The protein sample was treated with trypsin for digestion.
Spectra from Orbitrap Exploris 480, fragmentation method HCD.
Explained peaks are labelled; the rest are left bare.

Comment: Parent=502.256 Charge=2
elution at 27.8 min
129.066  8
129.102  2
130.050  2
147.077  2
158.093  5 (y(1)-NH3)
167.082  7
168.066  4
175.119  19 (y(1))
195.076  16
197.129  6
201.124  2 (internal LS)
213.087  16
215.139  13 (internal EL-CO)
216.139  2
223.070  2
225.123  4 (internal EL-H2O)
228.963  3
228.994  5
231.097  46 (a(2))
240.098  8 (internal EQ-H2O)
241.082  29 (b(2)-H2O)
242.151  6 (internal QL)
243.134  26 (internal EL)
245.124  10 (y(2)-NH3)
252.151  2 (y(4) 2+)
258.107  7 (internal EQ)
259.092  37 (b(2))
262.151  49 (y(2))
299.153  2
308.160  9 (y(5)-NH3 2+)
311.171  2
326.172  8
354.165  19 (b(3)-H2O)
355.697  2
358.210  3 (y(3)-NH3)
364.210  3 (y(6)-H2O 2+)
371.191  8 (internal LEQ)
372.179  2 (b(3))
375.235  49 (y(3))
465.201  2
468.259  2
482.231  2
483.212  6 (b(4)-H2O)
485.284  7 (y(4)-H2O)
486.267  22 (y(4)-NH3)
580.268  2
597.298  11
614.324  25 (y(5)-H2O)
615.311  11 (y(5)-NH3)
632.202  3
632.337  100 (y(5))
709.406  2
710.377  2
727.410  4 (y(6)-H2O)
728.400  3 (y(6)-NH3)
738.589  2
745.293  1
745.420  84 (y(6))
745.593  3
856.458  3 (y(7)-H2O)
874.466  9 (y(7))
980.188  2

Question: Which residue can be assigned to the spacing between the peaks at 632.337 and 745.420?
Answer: Measured gap 113.083 versus residue mass 113.084: a match to leucine or isoleucine (L/I).

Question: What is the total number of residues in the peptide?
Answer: Peptide length = 8 residues.

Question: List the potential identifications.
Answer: EELEQLSR
ID confidence: 0.99

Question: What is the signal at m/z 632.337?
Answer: At m/z 632.337: y(5), corresponding to the last 5 residues (EQLSR), charge 1+.

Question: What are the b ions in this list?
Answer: b2 and b3.

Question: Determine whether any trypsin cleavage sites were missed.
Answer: Zero missed sites.

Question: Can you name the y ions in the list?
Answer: y1, y2, y3, y4, y5, y6 and y7.